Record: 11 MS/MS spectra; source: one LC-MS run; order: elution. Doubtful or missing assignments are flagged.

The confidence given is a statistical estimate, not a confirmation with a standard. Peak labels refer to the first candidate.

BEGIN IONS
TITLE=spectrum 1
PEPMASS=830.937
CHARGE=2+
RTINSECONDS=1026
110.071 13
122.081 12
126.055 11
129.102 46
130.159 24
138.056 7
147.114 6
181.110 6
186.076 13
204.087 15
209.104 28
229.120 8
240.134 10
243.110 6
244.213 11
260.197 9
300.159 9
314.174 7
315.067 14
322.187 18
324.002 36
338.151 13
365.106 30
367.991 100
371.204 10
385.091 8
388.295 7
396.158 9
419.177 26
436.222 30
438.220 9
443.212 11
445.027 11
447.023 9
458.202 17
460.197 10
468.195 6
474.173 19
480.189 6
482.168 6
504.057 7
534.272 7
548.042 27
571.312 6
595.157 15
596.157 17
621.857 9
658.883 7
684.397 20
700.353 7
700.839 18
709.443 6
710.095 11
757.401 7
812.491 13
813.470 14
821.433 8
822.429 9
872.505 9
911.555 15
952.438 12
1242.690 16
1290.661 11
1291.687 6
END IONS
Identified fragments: 110.071 is H immonium, 371.204 is b3, 419.177 is y4, 621.857 is b11++, 709.443 is b6, 822.429 is prec-NH3++, 952.438 is y9, 1242.690 is b11, 1290.661 is y12
Leading candidate: KNQPIKPVAEHPSTD
ID confidence: 60%

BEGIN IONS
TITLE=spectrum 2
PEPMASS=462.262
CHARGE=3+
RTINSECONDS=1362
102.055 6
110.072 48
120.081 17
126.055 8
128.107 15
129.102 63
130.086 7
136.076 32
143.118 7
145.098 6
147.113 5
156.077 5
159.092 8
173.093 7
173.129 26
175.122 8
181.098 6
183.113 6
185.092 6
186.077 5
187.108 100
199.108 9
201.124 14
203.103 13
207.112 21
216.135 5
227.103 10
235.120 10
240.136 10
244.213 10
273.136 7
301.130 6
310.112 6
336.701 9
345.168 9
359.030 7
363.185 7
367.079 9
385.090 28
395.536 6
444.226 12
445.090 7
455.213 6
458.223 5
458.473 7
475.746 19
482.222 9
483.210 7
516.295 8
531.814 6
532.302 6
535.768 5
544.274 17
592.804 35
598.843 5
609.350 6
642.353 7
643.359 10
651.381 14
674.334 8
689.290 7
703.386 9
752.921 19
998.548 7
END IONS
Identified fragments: 102.055 is E immonium, 173.129 is a2, 183.113 is b2-H2O, 187.108 is y2, 201.124 is b2, 642.353 is y6, 643.359 is y12++
Leading candidate: VTTAEKIKTPEPA
ID confidence: 90%
Backbone bonds with an ion: 4 of 12

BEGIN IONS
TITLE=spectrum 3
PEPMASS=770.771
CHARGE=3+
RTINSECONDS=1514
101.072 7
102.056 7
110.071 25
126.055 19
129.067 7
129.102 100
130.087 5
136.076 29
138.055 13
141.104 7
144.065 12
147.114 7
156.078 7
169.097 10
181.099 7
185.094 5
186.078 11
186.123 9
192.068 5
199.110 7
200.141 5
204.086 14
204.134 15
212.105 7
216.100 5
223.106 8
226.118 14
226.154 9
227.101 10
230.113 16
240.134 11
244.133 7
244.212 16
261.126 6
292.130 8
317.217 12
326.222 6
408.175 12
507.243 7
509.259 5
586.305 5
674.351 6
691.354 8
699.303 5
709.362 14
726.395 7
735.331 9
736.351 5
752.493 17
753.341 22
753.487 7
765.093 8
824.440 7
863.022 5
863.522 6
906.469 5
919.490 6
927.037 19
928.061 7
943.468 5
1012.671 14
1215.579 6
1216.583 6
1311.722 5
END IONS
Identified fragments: 101.072 is a2, 129.067 is b2, 129.102 is y1-H2O, 130.087 is y1-NH3, 147.114 is y1, 186.123 is y2-H2O, 204.134 is y2, 216.100 is b3, 317.217 is y3, 586.305 is b7, 765.093 is prec-NH3+++, 863.022 is y17++, 863.522 is y17++ isotope, 927.037 is y19++, 943.468 is b11, 1012.671 is y10
Leading candidate: AGSNKGATQAGQNIGAGRKIILGK
ID confidence: 90%
Backbone bonds with an ion: 9 of 23

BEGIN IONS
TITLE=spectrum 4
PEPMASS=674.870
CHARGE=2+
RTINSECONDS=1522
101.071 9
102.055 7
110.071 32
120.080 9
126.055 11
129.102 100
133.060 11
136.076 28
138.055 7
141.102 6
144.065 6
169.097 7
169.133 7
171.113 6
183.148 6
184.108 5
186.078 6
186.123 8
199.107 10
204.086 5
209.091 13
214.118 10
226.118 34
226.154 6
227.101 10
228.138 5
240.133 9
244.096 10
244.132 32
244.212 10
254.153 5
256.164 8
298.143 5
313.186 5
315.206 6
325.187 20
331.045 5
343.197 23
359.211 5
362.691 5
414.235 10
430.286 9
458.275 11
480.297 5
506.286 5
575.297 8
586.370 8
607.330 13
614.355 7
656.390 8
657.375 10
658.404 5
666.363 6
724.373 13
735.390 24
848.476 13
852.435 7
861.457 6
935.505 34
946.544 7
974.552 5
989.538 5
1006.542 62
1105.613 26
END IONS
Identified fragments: 101.071 is Q immonium, 120.080 is F immonium, 171.113 is internal-VA, 226.118 is b2-H2O, 227.101 is b2-NH3, 244.132 is b2, 315.206 is a3, 325.187 is b3-H2O, 343.197 is b3, 414.235 is b4, 506.286 is y4, 607.330 is y5, 614.355 is b6, 666.363 is prec-NH3++, 735.390 is y6, 848.476 is y7, 935.505 is y8, 1006.542 is y9, 1105.613 is y10
Leading candidate: DKVASLQTARNF-[-0.9840]
ID confidence: 99%
Backbone bonds with an ion: 7 of 11

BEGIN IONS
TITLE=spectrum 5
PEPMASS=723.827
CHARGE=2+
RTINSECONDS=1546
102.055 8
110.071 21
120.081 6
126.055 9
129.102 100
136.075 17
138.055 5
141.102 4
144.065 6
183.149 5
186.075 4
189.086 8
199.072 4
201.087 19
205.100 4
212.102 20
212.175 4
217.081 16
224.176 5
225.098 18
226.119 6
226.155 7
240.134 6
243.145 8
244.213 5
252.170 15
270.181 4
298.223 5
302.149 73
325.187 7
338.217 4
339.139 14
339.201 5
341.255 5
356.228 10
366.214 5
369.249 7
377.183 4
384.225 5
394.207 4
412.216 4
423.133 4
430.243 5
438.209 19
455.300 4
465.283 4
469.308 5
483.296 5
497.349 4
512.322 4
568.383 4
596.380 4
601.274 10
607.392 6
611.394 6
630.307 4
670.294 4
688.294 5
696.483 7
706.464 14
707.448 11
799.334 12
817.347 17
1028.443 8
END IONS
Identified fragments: 102.055 is E immonium, 110.071 is H immonium, 136.075 is Y immonium, 201.087 is y2-H2O, 225.098 is b2, 325.187 is internal-PNL, 339.139 is b3, 377.183 is internal-NVY, 412.216 is internal-PNLS, 438.209 is b4, 601.274 is b5, 630.307 is y6, 670.294 is b6-H2O, 688.294 is b6, 799.334 is b7-H2O, 817.347 is b7, 1028.443 is b9
Leading candidate: SHNVYSEPNLSEA
ID confidence: 99%
Backbone bonds with an ion: 7 of 12

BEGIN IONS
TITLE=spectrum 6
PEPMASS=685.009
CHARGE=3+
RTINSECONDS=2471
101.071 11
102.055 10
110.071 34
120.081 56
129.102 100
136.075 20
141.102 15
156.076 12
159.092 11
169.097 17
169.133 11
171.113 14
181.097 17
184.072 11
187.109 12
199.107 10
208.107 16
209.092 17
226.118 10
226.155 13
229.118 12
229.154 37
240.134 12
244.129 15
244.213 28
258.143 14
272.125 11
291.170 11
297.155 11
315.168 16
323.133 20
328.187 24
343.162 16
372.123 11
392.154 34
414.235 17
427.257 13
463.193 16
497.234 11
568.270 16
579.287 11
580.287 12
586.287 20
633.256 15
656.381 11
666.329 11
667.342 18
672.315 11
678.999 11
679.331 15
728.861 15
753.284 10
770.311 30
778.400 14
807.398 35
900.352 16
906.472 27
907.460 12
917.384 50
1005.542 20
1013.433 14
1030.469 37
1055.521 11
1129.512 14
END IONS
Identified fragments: 101.071 is a1, 110.071 is H immonium, 120.081 is F immonium, 171.113 is internal-AV, 208.107 is b2-H2O, 209.092 is b2-NH3, 226.118 is b2, 229.118 is internal-LD, 240.134 is internal-SAV-H2O, 258.143 is internal-SAV, 323.133 is b3-NH3, 328.187 is internal-VLD, 427.257 is internal-VLDV, 579.287 is b6-H2O, 633.256 is y5, 672.315 is y11++, 678.999 is prec-H2O+++, 679.331 is prec-NH3+++, 728.861 is y12++, 753.284 is y6-NH3, 770.311 is y6, 778.400 is y13++, 807.398 is b8-H2O, 900.352 is y7-NH3, 906.472 is b9-H2O, 917.384 is y7, 1005.542 is b10-H2O, 1013.433 is y8-NH3, 1030.469 is y8
Leading candidate: QPNSAVLDVVIFHRDDNN
ID confidence: 90%
Backbone bonds with an ion: 8 of 17

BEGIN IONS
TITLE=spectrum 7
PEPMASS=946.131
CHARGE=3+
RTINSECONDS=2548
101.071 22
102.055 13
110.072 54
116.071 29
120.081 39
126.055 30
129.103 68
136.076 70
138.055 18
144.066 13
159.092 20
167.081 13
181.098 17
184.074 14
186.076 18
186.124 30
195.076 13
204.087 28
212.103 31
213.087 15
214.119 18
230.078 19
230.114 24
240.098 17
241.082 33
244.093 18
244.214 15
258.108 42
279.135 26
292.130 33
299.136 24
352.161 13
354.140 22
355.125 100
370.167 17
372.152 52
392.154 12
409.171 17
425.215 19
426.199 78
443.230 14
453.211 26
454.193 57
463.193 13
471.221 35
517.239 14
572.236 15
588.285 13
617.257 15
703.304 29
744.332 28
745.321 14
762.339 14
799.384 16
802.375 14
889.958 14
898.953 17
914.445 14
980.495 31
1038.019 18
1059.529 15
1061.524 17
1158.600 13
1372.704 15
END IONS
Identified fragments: 101.071 is a1, 102.055 is E immonium, 110.072 is H immonium, 116.071 is y1, 120.081 is F immonium, 136.076 is Y immonium, 186.124 is internal-NV-CO, 212.103 is internal-PN, 214.119 is internal-NV, 230.114 is a2, 240.098 is b2-H2O, 241.082 is b2-NH3, 244.093 is internal-EN, 258.108 is b2, 279.135 is y2, 292.130 is internal-YQ, 299.136 is internal-PNS, 354.140 is b3-H2O, 355.125 is b3-NH3, 372.152 is b3, 453.211 is b4-H2O, 454.193 is b4-NH3, 471.221 is b4, 517.239 is internal-PNSAF, 617.257 is b5-NH3, 744.332 is b6-H2O, 745.321 is b6-NH3, 762.339 is b6, 914.445 is y7, 980.495 is y17-H2O++, 1038.019 is y18++, 1061.524 is y8
Leading candidate: QENVYQPNSAFADVVIFHQNKQYP
ID confidence: 90%
Backbone bonds with an ion: 8 of 23

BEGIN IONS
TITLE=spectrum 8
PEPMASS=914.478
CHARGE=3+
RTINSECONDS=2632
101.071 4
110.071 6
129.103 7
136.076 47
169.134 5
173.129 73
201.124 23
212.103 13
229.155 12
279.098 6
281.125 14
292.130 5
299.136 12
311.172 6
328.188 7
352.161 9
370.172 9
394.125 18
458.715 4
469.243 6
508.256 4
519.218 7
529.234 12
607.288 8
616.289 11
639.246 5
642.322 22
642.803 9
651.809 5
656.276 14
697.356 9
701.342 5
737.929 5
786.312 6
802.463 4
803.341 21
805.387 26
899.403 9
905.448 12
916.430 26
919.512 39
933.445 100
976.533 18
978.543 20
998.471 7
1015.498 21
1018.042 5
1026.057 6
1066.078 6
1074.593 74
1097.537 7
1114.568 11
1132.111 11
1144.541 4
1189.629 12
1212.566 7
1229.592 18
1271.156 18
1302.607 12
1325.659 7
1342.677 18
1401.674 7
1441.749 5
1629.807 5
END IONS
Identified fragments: 110.071 is H immonium, 136.076 is Y immonium, 173.129 is a2, 201.124 is b2, 229.155 is y2, 311.172 is internal-PVN, 394.125 is internal-YDD, 737.929 is y12++, 802.463 is y13++, 919.512 is y15++, 976.533 is y16++, 978.543 is y8, 1026.057 is y17++, 1066.078 is y18-NH3++, 1074.593 is y18++, 1132.111 is y19++, 1189.629 is y20++, 1271.156 is y21++
Leading candidate: SIYDDPVNPHERINIPGYRYLPI
ID confidence: 99%
Backbone bonds with an ion: 11 of 22
Another precursor seems to contribute: RQEDIYQPNSAVLDVVIFHRDDN (3+, m/z 915.12): 519.218 is y4, 642.322 is b5, 656.276 is y5, 803.341 is y6, 805.387 is b6, 916.430 is y7, 933.445 is b7, 1015.498 is y8, 1114.568 is y9, 1144.541 is b9, 1229.592 is y10, 1302.607 is b11, 1342.677 is y11, 1401.674 is b12, 1441.749 is y12

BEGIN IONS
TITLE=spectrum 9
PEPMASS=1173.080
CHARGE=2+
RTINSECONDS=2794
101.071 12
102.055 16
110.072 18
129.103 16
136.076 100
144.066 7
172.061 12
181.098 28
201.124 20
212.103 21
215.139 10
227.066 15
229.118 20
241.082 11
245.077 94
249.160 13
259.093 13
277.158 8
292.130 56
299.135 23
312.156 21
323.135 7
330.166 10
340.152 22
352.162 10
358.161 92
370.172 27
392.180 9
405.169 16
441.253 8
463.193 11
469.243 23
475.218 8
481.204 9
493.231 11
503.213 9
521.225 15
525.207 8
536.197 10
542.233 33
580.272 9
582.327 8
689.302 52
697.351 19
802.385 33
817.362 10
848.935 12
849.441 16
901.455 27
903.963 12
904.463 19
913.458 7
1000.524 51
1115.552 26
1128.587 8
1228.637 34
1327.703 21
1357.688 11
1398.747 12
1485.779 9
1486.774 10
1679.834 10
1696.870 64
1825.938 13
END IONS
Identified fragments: 101.071 is Q immonium, 102.055 is a1, 110.072 is H immonium, 136.076 is Y immonium, 201.124 is internal-DI-CO, 212.103 is internal-PN, 227.066 is b2-H2O, 229.118 is internal-DI, 245.077 is b2, 292.130 is internal-YQ, 299.135 is internal-PNS, 330.166 is a3, 340.152 is b3-H2O, 358.161 is b3, 370.172 is internal-PNSA, 392.180 is internal-DIY, 469.243 is internal-PNSAV, 493.231 is a4, 503.213 is b4-H2O, 521.225 is b4, 525.207 is y4-NH3, 542.233 is y4, 582.327 is internal-PNSAVL, 689.302 is y5, 802.385 is y6, 848.935 is y15++, 849.441 is y15++ isotope, 901.455 is y7, 903.963 is y16-H2O++, 904.463 is y16-NH3++, 1000.524 is y8, 1115.552 is y9, 1228.637 is y10, 1327.703 is y11, 1398.747 is y12, 1485.779 is y13, 1486.774 is y13 isotope, 1679.834 is y15-NH3, 1696.870 is y15
Leading candidate: EDIYQPNSAVLDVVIFHRDD
ID confidence: 99%
Backbone bonds with an ion: 14 of 19

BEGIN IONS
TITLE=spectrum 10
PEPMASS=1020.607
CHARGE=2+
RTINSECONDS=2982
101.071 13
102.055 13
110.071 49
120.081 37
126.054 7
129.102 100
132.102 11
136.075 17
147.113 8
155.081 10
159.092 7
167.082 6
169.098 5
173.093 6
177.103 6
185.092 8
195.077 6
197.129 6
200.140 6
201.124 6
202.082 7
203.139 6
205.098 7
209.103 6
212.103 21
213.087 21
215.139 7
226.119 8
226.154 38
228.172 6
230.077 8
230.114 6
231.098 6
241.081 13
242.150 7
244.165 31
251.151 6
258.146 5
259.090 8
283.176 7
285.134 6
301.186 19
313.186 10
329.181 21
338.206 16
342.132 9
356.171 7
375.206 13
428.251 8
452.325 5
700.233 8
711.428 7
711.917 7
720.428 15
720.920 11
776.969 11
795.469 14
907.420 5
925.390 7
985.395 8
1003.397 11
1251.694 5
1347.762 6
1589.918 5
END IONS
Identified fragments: 101.071 is Q immonium, 110.071 is H immonium, 129.102 is y1-H2O, 147.113 is y1, 197.129 is a2, 226.154 is y2-H2O, 244.165 is y2, 329.181 is internal-SQI, 338.206 is b3, 375.206 is y3, 452.325 is internal-LLPK, 711.428 is b13-H2O++, 711.917 is b13-NH3++, 720.428 is b13++, 776.969 is b14++, 795.469 is y14++, 1251.694 is y11, 1347.762 is y12-NH3, 1589.918 is y14
Leading candidate: [-17.0265]-QLLLPKLINAHSQIIMPK
ID confidence: 90%
Backbone bonds with an ion: 8 of 17

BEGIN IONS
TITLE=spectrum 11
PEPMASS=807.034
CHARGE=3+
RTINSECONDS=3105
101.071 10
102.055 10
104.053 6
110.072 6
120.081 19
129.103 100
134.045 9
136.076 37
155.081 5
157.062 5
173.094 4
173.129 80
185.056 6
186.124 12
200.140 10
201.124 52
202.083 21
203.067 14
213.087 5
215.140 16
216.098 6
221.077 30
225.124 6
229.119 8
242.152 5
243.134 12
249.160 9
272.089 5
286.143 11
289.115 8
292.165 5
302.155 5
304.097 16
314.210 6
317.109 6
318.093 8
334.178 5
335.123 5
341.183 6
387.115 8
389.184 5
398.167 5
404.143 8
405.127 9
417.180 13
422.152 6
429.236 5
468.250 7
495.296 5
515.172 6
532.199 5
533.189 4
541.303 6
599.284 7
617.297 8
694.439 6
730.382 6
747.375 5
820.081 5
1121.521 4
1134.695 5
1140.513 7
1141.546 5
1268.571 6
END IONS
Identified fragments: 101.071 is Q immonium, 102.055 is E immonium, 104.053 is M immonium, 120.081 is F immonium, 134.045 is y1, 136.076 is Y immonium, 173.129 is a2, 201.124 is b2, 202.083 is internal-SN, 203.067 is y2-H2O, 216.098 is internal-QS, 221.077 is y2, 229.119 is internal-LD, 242.152 is internal-LQ, 289.115 is internal-SNS, 302.155 is internal-GMI, 304.097 is internal-DGM, 314.210 is b3, 317.109 is y3-H2O, 318.093 is y3-NH3, 335.123 is y3, 404.143 is y4-H2O, 405.127 is y4-NH3, 417.180 is internal-LDGM, 422.152 is y4, 429.236 is b4, 468.250 is b5-H2O, 532.199 is y5-H2O, 533.189 is y5-NH3, 599.284 is b6-H2O, 617.297 is b6, 730.382 is b7
Leading candidate: SLLDGMIFGEDMRQYLQSNSD
ID confidence: 90%
Backbone bonds with an ion: 9 of 20

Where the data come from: The sample under study is from Diaphorina citri. Prep note: protease digestion skipped. The instrument in this experiment was Orbitrap Fusion Lumos.